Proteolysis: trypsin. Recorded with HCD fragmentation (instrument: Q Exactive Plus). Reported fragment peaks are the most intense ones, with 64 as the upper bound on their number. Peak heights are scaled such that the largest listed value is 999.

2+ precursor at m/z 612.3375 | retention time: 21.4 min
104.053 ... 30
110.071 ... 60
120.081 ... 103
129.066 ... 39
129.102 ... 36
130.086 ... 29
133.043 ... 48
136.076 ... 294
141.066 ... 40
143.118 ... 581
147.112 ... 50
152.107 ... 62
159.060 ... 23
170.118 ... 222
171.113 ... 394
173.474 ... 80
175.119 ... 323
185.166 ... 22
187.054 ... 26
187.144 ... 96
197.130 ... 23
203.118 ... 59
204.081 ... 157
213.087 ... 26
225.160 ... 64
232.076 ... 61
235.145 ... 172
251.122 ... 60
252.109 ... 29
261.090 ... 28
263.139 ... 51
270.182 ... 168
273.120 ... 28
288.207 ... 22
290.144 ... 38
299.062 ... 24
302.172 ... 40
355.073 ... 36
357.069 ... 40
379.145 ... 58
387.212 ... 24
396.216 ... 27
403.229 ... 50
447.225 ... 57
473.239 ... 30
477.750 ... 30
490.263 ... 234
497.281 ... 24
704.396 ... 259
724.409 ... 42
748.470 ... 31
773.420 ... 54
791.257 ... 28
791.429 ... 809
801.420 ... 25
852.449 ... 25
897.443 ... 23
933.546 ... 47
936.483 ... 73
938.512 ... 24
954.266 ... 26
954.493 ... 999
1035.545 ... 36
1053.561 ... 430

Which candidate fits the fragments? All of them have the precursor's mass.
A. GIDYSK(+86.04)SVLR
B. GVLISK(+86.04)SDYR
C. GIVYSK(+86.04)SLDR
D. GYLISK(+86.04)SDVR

C, namely GIVYSK(+86.04)SLDR. Matches among the b and y ions: 5 for A, 4 for B, 12 for C and 1 for D.

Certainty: 90%
What each peak is: {"954.493": "y7", "791.429": "y6", "143.118": "a2", "1053.561": "y8", "171.113": "b2", "175.119": "y1", "136.076": "imm. Y", "704.396": "y5", "490.263": "y4", "235.145": "int(VY-CO)", "270.182": "b3", "936.483": "y7-H2O", "773.420": "y6-H2O", "263.139": "int(VY)", "403.229": "y3", "302.172": "int(SK(+86.04))", "290.144": "y2", "1035.545": "y8-H2O", "473.239": "y4-NH3", "477.750": "y7++", "273.120": "y2-NH3", "396.216": "y6++", "387.212": "y6-H2O++"}